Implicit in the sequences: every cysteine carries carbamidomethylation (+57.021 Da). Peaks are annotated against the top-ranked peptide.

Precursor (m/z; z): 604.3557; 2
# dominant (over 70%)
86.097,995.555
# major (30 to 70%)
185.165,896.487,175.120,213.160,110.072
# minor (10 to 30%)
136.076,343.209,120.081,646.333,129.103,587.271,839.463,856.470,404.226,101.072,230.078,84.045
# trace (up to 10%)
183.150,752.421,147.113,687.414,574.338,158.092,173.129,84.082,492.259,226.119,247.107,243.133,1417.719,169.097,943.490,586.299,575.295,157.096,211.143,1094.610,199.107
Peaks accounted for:
175.120,y1 +R
839.463,y7
896.487,y8 +G
995.555,y9 +V
213.160,b2 +IV
158.092,y1-NH3
185.165,a2
129.103,int(VG-CO)
157.096,int(VG)
86.097,L/I immonium
136.076,Y immonium
Ranked matches:
1) IVVGSTTIVYR [very strong]
Modifications: none
Chemical formula: C55H94N14O16
Calculated monoisotopic mass: 1206.6972 Da
Protein match: FHA domain-containing protein FhaA (fhaA, A0ABY3Z3S0)
Location: 275-285
Neutral mass: 1206.697 Da

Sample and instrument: The sample was prepared from Streptomyces rimosus subsp. rimosus. Experimental condition: material: cells. Protein digestion was performed with trypsin. Instrument for these spectra: Q Exactive HF. Where isotope peaks gave a fragment's charge, it was converted to its singly charged m/z.